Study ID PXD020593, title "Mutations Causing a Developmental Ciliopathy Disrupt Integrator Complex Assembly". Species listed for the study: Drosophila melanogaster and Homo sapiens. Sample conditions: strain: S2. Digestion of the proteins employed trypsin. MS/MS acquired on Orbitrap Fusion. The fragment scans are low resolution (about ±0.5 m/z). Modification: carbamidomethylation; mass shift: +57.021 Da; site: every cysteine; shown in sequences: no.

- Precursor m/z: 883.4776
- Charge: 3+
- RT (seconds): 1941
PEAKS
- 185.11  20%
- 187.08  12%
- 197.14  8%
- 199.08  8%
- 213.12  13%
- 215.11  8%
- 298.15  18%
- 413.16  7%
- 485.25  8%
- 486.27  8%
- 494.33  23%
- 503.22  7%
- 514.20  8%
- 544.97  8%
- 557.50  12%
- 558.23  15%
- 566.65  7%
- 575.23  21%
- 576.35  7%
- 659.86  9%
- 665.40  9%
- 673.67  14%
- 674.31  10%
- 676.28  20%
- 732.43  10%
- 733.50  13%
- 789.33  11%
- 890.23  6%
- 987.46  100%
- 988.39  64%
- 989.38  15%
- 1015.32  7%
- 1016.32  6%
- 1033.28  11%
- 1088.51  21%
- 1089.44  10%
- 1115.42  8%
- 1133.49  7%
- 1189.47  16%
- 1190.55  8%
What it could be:
- VLGNFETGQSVLTLTTPTLTPTTTR [0.99]
Modified residues: none | Molecular formula: C116H194N30O40 | Monoisotopic mass: 2647.4069 Da | Error: +1.6 ppm | Matched intensity: 70% | Backbone bonds with an ion: 11 of 24 | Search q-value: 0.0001
Labelled peaks:
987.46 → y9
988.39 → y9 13C
494.33 → y9^2
575.23 → y5
1088.51 → y10
676.28 → y6
185.11 → a2
1189.47 → y11
558.23 → y5-NH3
673.67 → b13^2
213.12 → b2
1033.28 → b10
789.33 → y7
1089.44 → y10 13C
1115.42 → b11-NH3
514.20 → b5-NH3
544.97 → y10^2
1015.32 → b10-H2O
566.65 → b11^2
576.35 → y5 13C
1133.49 → y21^2
503.22 → a5